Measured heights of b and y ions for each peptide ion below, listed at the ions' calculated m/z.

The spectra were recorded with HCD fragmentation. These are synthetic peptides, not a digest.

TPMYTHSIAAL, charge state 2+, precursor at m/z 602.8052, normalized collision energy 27
m/z 132.102; intensity 28; annotation y1 / m/z 199.108; intensity 11; annotation b2 / m/z 203.139; intensity 32; annotation y2 / m/z 274.176; intensity 8; annotation y3 /
m/z 330.148; intensity 4; annotation b3 / m/z 366.163; intensity 5; annotation b6²⁺ / m/z 409.679; intensity 26; annotation b7²⁺ / m/z 466.221; intensity 25; annotation b8²⁺ /
m/z 501.739; intensity 100; annotation b9²⁺ / m/z 537.258; intensity 36; annotation b10²⁺ / m/z 552.281; intensity 31; annotation y10²⁺ / m/z 712.399; intensity 6; annotation y7 /
m/z 731.318; intensity 4; annotation b6 / m/z 818.350; intensity 16; annotation b7 / m/z 931.434; intensity 17; annotation b8 / m/z 1002.471; intensity 35; annotation b9 /
m/z 1006.503; intensity 19; annotation y9 / m/z 1073.508; intensity 21; annotation b10 / m/z 1103.555; intensity 4; annotation y10

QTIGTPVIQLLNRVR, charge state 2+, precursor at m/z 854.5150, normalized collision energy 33
m/z 175.119; intensity 100; annotation y1 / m/z 230.114; intensity 62; annotation b2 / m/z 274.187; intensity 16; annotation y2 / m/z 343.198; intensity 13; annotation b3 /
m/z 400.219; intensity 11; annotation b4 / m/z 430.288; intensity 10; annotation y3 / m/z 501.267; intensity 13; annotation b5 / m/z 544.331; intensity 7; annotation y4 /
m/z 604.385; intensity 79; annotation y10²⁺ / m/z 654.909; intensity 18; annotation y11²⁺ / m/z 657.415; intensity 7; annotation y5 / m/z 683.420; intensity 24; annotation y12²⁺ /
m/z 739.962; intensity 48; annotation y13²⁺ / m/z 770.500; intensity 9; annotation y6 / m/z 790.486; intensity 23; annotation y14²⁺ / m/z 898.558; intensity 20; annotation y7 /
m/z 1011.642; intensity 22; annotation y8 / m/z 1207.763; intensity 89; annotation y10 / m/z 1308.811; intensity 17; annotation y11 / m/z 1365.833; intensity 38; annotation y12 /
m/z 1434.843; intensity 13; annotation b13 / m/z 1478.917; intensity 12; annotation y13 / m/z 1533.911; intensity 12; annotation b14

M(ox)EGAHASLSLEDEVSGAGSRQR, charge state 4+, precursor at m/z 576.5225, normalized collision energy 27
m/z 175.119; intensity 5; annotation y1 / m/z 271.605; intensity 5; annotation b5²⁺ / m/z 277.085; intensity 5; annotation b2 / m/z 307.124; intensity 2; annotation b6²⁺ /
m/z 350.640; intensity 9; annotation b7²⁺ / m/z 366.199; intensity 9; annotation y7²⁺ / m/z 409.715; intensity 22; annotation y8²⁺ / m/z 430.873; intensity 4; annotation y12³⁺ /
m/z 450.698; intensity 10; annotation b9²⁺ / m/z 459.249; intensity 29; annotation y9²⁺ / m/z 468.567; intensity 4; annotation y13³⁺ / m/z 497.578; intensity 4; annotation y14³⁺ /
m/z 507.240; intensity 4; annotation b10²⁺ / m/z 523.771; intensity 24; annotation y10²⁺ / m/z 535.273; intensity 6; annotation y15³⁺ / m/z 542.203; intensity 4; annotation b5 /
m/z 581.284; intensity 91; annotation y11²⁺ / m/z 629.274; intensity 2; annotation b12²⁺ / m/z 645.805; intensity 100; annotation y12²⁺ / m/z 676.335; intensity 14; annotation y20³⁺ /
m/z 700.272; intensity 4; annotation b7 / m/z 702.347; intensity 35; annotation y13²⁺ / m/z 719.349; intensity 10; annotation y21³⁺ / m/z 745.863; intensity 50; annotation y14²⁺ /
m/z 802.405; intensity 15; annotation y15²⁺ / m/z 813.356; intensity 8; annotation b8 / m/z 845.921; intensity 11; annotation y16²⁺ / m/z 881.440; intensity 5; annotation y17²⁺ /
m/z 900.388; intensity 16; annotation b9 / m/z 1013.472; intensity 4; annotation b10